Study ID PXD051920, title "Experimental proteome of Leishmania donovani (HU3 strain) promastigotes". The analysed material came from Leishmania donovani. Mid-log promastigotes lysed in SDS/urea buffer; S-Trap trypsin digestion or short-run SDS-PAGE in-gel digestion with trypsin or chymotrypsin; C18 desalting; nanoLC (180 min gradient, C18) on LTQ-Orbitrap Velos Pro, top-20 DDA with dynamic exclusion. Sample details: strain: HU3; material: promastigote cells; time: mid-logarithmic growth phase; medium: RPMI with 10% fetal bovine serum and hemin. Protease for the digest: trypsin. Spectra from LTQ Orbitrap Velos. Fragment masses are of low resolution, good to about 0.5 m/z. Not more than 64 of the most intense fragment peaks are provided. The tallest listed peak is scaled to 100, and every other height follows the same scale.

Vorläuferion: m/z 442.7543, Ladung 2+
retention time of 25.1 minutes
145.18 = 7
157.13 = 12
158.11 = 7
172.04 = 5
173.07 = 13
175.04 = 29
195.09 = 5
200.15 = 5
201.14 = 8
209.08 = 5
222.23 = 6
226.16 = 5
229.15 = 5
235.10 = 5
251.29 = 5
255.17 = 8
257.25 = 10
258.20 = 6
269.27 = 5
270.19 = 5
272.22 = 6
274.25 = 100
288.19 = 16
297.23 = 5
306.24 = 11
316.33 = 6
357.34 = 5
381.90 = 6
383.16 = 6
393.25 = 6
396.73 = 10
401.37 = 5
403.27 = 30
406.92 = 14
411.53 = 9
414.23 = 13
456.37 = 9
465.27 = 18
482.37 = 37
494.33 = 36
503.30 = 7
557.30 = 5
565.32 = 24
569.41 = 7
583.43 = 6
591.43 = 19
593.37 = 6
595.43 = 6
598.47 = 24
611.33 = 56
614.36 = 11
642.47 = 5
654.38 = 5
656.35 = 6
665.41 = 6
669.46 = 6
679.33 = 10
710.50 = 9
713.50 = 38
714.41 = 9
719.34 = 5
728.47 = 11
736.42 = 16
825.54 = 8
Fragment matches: y1 at 175.04 | y2 at 274.25 | y3 at 403.27 | y5^2 at 316.33 | y6 at 728.47 | b4 at 482.37 | b5 at 611.33 | b5^2 at 306.24 | b6 at 710.50 | y1-H2O at 157.13 | y2-NH3 at 257.25 | y5-NH3 at 614.36 | b4-NH3 at 465.27 | b5-H2O at 593.37 | a2 at 226.16
Peptide call: RPIDEVR (prob. 0.99)
Monoisotopic mass: 883.4876 Da | Precursor mass error: +7.3 ppm | Backbone bonds with an ion: 5 of 6 | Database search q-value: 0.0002 | Order not fixed by the main ion series: I3-D4